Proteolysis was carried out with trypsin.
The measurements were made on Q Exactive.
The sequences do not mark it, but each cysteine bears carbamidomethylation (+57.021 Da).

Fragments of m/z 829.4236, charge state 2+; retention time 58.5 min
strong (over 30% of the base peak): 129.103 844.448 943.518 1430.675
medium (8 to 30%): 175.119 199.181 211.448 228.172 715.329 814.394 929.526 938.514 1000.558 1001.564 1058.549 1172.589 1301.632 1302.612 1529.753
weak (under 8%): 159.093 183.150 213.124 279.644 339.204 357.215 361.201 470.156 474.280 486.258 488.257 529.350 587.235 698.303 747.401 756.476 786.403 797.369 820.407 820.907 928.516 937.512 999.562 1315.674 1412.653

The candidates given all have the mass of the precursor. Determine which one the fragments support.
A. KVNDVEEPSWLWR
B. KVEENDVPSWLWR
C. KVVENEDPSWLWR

B = KVEENDVPSWLWR. Count the b and y ions that match: 9 for A, 16 for B and 9 for C.

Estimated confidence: 99%
Fragment matches:
imm(W) 159.093
y1 175.119
b2 228.172
b3-H2O 339.204
b3 357.215
y2 361.201
y3 474.280
b4 486.258
b6-NH3 698.303
b6 715.329
y5 747.401
a7 786.403
b7-NH3 797.369
b7 814.394
precursor-NH3 2+ 820.907
y6 844.448
y7 943.518
y8 1058.549
y9 1172.589
y10 1301.632
y11-H2O 1412.653
y11 1430.675
y12 1529.753